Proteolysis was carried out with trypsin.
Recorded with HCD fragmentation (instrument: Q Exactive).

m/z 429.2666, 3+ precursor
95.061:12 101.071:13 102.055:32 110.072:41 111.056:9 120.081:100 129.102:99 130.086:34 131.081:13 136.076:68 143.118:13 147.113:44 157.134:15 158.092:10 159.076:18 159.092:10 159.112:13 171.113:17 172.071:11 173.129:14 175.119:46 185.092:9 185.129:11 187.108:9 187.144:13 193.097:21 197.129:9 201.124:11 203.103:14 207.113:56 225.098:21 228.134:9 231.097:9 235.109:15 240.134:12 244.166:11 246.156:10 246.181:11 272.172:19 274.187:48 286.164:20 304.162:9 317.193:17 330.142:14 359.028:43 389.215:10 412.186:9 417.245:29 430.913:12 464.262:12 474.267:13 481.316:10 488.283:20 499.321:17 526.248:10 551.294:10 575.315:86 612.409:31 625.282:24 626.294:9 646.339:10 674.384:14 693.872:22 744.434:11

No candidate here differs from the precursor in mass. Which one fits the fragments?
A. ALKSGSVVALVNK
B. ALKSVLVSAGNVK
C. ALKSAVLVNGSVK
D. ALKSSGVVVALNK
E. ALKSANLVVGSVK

Choice B, ALKSVLVSAGNVK. How many b and y ions does each candidate match? 3 for A, 9 for B, 3 for C, 3 for D and 3 for E.

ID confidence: 99%
Peak assignments: 129.102 -> y_1-H2O+, 575.315 -> y_6+, 147.113 -> y_1+, 130.086 -> y_1-NH3+, 612.409 -> b_6+, 417.245 -> y_4+, 488.283 -> y_5+, 499.321 -> b_5+, 157.134 -> a_2+, 330.142 -> internal SAGN, 674.384 -> y_7+, 246.181 -> y_2+, 185.129 -> b_2+, 481.316 -> b_5-H2O+